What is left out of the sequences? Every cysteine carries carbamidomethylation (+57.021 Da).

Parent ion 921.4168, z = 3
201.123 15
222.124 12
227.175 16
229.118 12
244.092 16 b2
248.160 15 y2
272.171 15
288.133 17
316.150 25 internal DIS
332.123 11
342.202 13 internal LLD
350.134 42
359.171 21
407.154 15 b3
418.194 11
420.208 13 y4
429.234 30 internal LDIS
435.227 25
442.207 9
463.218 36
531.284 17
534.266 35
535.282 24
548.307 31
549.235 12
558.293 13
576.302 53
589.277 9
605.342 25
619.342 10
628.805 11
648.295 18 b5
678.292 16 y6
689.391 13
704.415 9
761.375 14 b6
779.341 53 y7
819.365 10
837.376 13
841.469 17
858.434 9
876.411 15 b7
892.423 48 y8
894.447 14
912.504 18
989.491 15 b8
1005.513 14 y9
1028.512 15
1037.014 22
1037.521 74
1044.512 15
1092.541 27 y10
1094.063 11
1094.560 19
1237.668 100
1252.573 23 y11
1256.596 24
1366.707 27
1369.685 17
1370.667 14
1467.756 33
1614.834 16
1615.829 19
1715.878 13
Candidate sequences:
  NEYQLLDISDDGFCSLLTEEGDTK | 99%
Chemical formula: C117H180N28O47S
Error: +0.3 ppm
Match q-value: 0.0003
Taxon: Ectocarpus siliculosus
Observed mass: 2761.229 Da
Residues the ladder does not order: N1-E2, Q4-L5, S9-F13, G21-D22, T23-K24

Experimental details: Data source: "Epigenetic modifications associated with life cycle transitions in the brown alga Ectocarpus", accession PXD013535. The sample was sourced from Ectocarpus siliculosus. Sample details: strain: Ec32; material: histones from isolated nuclei; extract: acid-extracted histones, SDS-PAGE gel band, protease digest. The proteins had been digested by trypsin. The instrument in this experiment was Q Exactive HF-X; ions were fragmented by HCD.